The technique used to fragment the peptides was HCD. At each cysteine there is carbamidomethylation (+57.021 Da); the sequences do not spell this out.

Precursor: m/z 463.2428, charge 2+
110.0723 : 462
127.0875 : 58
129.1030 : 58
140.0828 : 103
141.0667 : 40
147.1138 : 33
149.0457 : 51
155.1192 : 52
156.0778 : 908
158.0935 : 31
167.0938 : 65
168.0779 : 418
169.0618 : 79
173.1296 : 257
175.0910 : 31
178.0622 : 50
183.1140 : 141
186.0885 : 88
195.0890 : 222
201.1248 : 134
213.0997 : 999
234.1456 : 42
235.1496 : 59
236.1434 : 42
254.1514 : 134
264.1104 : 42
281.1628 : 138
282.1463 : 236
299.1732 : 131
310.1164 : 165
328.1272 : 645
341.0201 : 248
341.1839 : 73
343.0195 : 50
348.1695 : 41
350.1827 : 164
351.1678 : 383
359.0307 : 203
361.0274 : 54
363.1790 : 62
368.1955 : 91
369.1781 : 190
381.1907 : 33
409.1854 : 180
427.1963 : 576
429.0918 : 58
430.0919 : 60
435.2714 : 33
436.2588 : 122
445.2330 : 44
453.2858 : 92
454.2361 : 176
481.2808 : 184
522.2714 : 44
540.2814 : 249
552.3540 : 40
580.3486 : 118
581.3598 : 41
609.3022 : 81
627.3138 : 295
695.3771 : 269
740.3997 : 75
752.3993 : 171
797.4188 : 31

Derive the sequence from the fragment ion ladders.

The neutral mass of the precursor (m/z 463.2428, 2+) is 924.471 Da.

y series, C-terminal residue first, counted from water plus a proton (19.018):
y1 156.0778: +137.0600 = H
y2 213.0997: +57.0219 = G
y3 328.1272: +115.0275 = perhaps D
y4 427.1963: +99.0691 = V
y5 540.2814: +113.0851 = L/I
y6 627.3138: +87.0324 = S
y7 740.3997: +113.0859 = L/I
y8 797.4188: +57.0191 = G
The whole peptide (MH+) lies 128.06 above the last y ion, matching Q

The b-ion series, read from the N-terminus, with a start of 1.007 (one proton):
b2 186.0885: +185.0812 = a gap consistent with A + N, or G + Q
b3 299.1732: +113.0847 = L/I

Combined: QGLSLV<gap 115.0275>GH. These steps give only the mass of each gap. I and L are not distinguished.

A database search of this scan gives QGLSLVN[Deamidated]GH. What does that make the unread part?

N[Deamidated] weighs 115.027, for the gap of 115.0275.
Its calculated mass is 924.466 Da, and the precursor gives 924.471.

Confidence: 99%
Interpreted peaks: 213.0997 y2, 156.0778 y1, 328.1272 y3, 427.1963 y4, 110.0723 immonium H, 168.0779 b2-H2O, 627.3138 y6, 695.3771 b7-H2O, 173.1296 int(LS-CO), 540.2814 y5, 282.1463 b3-NH3, 195.0890 y2-H2O, 369.1781 b4-NH3, 481.2808 b5-H2O, 409.1854 y4-H2O, 454.2361 prec-H2O²⁺, 752.3993 b8-H2O, 310.1164 y3-H2O, 183.1140 int(LS-H2O), 281.1628 b3-H2O, 201.1248 int(LS), 299.1732 b3, 580.3486 b6-H2O, 368.1955 b4-H2O, 186.0885 b2, 609.3022 y6-H2O, 169.0618 b2-NH3, 740.3997 y7, 158.0935 a2, 797.4188 y8